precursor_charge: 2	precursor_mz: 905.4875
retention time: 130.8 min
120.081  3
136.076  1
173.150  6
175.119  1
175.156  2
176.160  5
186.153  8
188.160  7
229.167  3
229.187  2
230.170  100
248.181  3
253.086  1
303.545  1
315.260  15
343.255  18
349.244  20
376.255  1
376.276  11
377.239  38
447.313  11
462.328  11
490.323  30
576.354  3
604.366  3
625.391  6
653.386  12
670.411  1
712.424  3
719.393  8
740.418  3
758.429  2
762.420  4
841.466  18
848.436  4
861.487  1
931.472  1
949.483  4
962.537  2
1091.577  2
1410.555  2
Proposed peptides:
1) [+229.1629]-IFNDETVGEEAK[+229.1629] (very high)
PTMs: a TMT 6/10/11-plex tag on the N-terminus and a TMT 6/10/11-plex tag on K12 | Chemical formula: C74[13C]8H130N16[15N]2O27 | Calculated mass: 1808.9562 Da | Precursor error: +2.4 ppm | Matched intensity: 61% | Bonds covered: 10 of 11 | Order not shown by the fragments: G8-E9
Assigned peaks: 376.28 = y1 | 447.31 = y2 | 576.35 = y3 | 762.42 = y5 | 861.49 = y6 | 962.54 = y7 | 1091.58 = y8 | 343.26 = b1 | 490.32 = b2 | 604.37 = b3 | 719.39 = b4 | 848.44 = b5 | 949.48 = b6 | 931.47 = b6-18 | 315.26 = a1 | 462.33 = a2 | 120.08 = imm. F | 230.17 = tag ion

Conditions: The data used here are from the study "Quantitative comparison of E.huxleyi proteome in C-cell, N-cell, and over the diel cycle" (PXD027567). The sample was prepared from Emiliania huxleyi. Digestion protease: trypsin. Instrument: Q Exactive HF, HCD.